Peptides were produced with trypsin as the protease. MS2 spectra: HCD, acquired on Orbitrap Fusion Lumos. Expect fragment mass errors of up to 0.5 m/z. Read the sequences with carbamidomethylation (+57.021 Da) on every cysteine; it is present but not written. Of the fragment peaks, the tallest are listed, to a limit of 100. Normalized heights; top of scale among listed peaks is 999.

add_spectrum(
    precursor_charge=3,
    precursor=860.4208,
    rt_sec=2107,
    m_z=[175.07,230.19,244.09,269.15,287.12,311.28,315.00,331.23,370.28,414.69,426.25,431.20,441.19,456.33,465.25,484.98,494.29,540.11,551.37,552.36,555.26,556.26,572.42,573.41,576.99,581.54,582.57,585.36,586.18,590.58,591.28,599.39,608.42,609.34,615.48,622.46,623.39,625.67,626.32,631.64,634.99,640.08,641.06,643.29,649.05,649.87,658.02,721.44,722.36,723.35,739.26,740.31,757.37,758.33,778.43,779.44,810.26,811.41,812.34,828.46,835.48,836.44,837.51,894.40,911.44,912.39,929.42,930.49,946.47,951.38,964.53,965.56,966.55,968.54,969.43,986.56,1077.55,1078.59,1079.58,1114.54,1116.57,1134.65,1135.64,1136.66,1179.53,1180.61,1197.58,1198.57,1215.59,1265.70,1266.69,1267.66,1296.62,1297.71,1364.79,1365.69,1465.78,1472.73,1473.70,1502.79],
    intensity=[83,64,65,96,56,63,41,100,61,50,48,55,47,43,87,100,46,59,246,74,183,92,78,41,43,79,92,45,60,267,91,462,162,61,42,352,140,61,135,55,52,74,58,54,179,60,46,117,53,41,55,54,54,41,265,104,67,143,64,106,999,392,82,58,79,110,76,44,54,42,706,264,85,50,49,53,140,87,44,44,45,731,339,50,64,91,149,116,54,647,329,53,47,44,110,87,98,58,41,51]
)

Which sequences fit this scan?
QTVNEANATGQTVMGLEGGVAGYGVR (0.99)

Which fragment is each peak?
y1 at 175.07, y3 at 331.23, y4 at 494.29, y5 at 551.37, y6 at 622.46, y7 at 721.44, y8 at 778.43, y9 at 835.48, y10 at 964.53, y11 at 1077.55, y12 at 1134.65, y13 at 1265.70, y14 at 1364.79, y15 at 1465.78, b2 at 230.19, b5 at 572.42, b6 at 643.29, b7 at 757.37, b8 at 828.46, b9 at 929.42, b9++ at 465.25, b10 at 986.56, b11 at 1114.54, b12 at 1215.59, b12++ at 608.42, b13++ at 658.02, b15 at 1502.79, y10-H2O at 946.47, b3-H2O at 311.28, b4-NH3 at 426.25, b5-NH3 at 555.26, b6-NH3 at 626.32, b8-NH3 at 811.41, b9-H2O at 911.44, b12-H2O at 1197.58, b13-H2O at 1296.62, b13-H2O++ at 649.05, y19++ or b9-NH3 at 912.39, y5 isotope at 552.36, y6 isotope at 623.39, y7 isotope at 722.36, y8 isotope at 779.44, b8-NH3 isotope at 812.34, y9 isotope at 836.44, b9 isotope at 930.49, y10 isotope at 965.56, y11 isotope at 1078.59, y12 isotope at 1135.64, y13 isotope at 1266.69, b13-H2O isotope at 1297.71, y14 isotope at 1365.69

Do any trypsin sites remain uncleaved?
It has none.

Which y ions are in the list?
y1, y3, y4, y5, y6, y7, y8, y9, y10, y11, y12, y13, y14 and y15.

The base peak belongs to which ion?
m/z 835.48 is y9: the last 9 residues (GGVAGYGVR), charge 1+.